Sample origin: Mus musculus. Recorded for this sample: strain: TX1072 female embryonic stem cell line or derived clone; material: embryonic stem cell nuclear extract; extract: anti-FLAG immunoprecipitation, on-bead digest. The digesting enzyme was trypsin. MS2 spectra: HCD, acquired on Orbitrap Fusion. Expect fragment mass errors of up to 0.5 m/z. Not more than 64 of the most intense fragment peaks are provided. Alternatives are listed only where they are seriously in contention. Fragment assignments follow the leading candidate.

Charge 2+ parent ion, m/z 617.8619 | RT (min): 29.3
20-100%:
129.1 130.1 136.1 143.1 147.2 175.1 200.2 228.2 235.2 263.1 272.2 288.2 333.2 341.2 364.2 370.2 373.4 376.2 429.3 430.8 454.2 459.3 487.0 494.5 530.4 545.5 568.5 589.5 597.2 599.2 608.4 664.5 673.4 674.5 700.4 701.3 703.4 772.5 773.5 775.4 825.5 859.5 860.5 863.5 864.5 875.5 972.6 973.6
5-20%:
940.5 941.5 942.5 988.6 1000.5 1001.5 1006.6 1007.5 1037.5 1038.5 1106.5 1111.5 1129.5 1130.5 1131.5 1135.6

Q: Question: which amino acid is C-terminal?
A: R = arginine.

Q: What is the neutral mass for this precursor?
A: 1233.709 Da, the result of (m/z minus 1.00728) times 2.

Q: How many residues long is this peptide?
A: 10 amino acid residues.

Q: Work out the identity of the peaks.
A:
175.1 → y1 +R
288.2 → y2 +I
530.4 → y4 +KN
772.5 → y6 +EL
859.5 → y7 +S
972.6 → y8 +I
487.0 → y8++
1135.6 → y9 +Y
568.5 → y9++
263.1 → b2 +VY
376.2 → b3 +I
235.2 → a2
136.1 → imm Y
860.5 → y7 isotope
973.6 → y8 isotope

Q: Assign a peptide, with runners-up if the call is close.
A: VYISELKNIR
ID confidence: 0.99
Also possible: none close